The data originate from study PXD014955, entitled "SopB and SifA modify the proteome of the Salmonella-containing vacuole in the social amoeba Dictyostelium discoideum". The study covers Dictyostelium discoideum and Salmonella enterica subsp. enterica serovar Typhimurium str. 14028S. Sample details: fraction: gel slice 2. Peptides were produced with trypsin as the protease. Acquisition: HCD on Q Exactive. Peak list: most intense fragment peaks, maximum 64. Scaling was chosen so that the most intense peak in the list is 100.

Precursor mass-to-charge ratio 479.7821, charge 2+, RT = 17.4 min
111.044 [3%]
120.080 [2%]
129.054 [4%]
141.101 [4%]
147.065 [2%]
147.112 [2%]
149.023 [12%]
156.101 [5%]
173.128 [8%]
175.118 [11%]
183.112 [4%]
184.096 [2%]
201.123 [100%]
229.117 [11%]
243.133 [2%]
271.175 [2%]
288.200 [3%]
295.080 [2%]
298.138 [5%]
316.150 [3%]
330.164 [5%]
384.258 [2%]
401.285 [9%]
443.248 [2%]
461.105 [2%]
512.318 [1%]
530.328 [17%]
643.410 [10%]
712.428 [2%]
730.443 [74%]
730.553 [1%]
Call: DISLELLR (0.99)
Modified residues: none
Monoisotopic mass: 957.5495 Da
Precursor error: +0.2 ppm
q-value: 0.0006
Organism: Dictyostelium discoideum
Fragment matches:
  175.12 y1
  201.12 a2
  229.12 b2
  243.13 int. LE
  271.18 y2-17
  288.20 y2
  298.14 b3-18
  316.15 b3
  330.16 int. SLE
  384.26 y3-17
  401.29 y3
  443.25 int. ISLE
  512.32 y4-18
  530.33 y4
  643.41 y5
  712.43 y6-18
  730.44 y6